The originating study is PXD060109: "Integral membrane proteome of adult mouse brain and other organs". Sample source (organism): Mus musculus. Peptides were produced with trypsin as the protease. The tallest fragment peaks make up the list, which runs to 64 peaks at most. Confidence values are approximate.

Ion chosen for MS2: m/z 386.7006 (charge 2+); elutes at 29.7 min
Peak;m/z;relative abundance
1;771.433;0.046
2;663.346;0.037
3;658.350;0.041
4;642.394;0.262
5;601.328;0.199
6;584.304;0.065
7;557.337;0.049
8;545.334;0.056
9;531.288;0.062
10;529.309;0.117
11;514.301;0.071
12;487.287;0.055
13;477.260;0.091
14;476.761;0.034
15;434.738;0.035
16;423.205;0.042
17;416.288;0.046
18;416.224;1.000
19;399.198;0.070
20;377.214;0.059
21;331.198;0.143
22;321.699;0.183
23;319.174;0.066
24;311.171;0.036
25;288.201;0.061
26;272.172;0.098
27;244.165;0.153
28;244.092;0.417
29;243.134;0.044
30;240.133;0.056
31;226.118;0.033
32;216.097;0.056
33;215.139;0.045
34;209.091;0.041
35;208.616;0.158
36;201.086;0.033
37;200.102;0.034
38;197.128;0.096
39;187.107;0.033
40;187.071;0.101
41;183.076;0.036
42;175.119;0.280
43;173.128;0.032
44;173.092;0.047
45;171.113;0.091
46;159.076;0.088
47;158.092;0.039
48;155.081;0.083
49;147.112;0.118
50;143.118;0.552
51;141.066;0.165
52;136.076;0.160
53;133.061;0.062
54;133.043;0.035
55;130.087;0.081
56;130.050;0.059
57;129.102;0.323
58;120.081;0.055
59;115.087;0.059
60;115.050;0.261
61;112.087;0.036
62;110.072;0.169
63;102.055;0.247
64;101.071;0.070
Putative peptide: GGELPGSR (prob. 0.98)
Modifications: none
Elemental formula: C31H53N11O12
Precursor mass error: -1.1 ppm
Share of listed intensity explained: 38%
Cleavages seen: 5 of 7
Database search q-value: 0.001
Protein: PHD finger protein 24 (Phf24, Q80TL4)
Residues: 37-44
Protein's organism: Mus musculus
Measured neutral mass: 771.387 Da
Identified fragments: E immonium (102.055); R-NH3 immonium (112.087); b2 (115.050); y1-NH3 (158.092); y1 (175.119); y4-NH3++ (200.102); y4++ (208.616); a3 (216.097); b3 (244.092); y3 (319.174); y4-NH3 (399.198); y4 (416.224); y5 (529.309); y6 (658.350)